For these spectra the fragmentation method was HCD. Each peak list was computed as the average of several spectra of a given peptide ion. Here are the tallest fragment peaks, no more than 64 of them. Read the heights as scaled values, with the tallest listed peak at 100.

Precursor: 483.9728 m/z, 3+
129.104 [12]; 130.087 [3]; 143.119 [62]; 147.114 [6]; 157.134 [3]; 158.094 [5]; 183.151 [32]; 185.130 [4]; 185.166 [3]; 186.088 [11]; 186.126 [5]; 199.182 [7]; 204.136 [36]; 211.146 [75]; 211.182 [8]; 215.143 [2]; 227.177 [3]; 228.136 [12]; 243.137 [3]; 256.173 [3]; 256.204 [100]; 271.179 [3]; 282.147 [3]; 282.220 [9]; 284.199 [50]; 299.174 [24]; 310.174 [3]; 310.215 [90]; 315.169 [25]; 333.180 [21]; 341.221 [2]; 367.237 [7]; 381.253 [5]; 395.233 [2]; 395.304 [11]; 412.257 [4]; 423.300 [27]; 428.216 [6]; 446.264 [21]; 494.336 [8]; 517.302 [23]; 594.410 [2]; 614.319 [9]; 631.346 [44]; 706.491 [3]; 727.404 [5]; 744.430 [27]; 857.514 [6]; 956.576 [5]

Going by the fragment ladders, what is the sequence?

The precursor is at m/z 483.9728, its charge is 3+, and its neutral mass is 1448.897 Da.

The y series is read from the C-terminus and starts from water plus a proton (19.018):
y1 147.114: +128.096 = K
y2 204.136: +57.022 = G
y3 333.180: +129.044 = E
y4 446.264: +113.084 = L/I
y5 517.302: +71.038 = A
y6 631.346: +114.044 = N
y7 744.430: +113.084 = L/I
y8 857.514: +113.084 = L/I
y9 956.576: +99.062 = V
Delta (MH+ - last y): 493.33 = a gap of unknown composition

Reading from the N-terminal end, the b series starts at a proton (1.007):
b? 284.199: +283.192 = a gap of unknown composition
b? 381.253: +97.054 = P
b? 494.336: +113.083 = L/I
b? 706.491: +212.155 = maybe L/I + V; order not shown

That gives (283.192 Da)PLVLLNALEGK; these steps do not settle the rest. Any L could be I.

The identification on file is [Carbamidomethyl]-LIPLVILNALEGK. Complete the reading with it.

283.192 = [Carbamidomethyl]-LI (calculated 283.190)
Whole peptide: calculated 1448.897 Da, measured 1448.897.

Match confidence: 0.99
Assignments: y1 (147.114); y2 (204.136); y3 (333.180); y4 (446.264); y5 (517.302); y6 (631.346); y7 (744.430); y8 (857.514); y9 (956.576); b2 (284.199); b3 (381.253); b4 (494.336); b6 (706.491); y1-18 (129.104); y1-17 (130.087); y2-18 (186.126); y3-18 (315.169); y6-17 (614.319); y7-17 (727.404); a1 (143.119); a2 (256.204); int(AL-28) (157.134); int(NA-28) (158.094); int(IP-28) (183.151); int(AL) (185.130); int(NA) (186.088); int(IL-28) (199.182); int(IP) (211.146); int(LE-28) (215.143); int(IL) (227.177); int(LN) (228.136); int(LE) (243.137); int(LNA) (299.174); int(PLV) (310.215); int(ILN) (341.221); int(ILNA) (412.257); int(IPLV) (423.300); int(NALE) (428.216)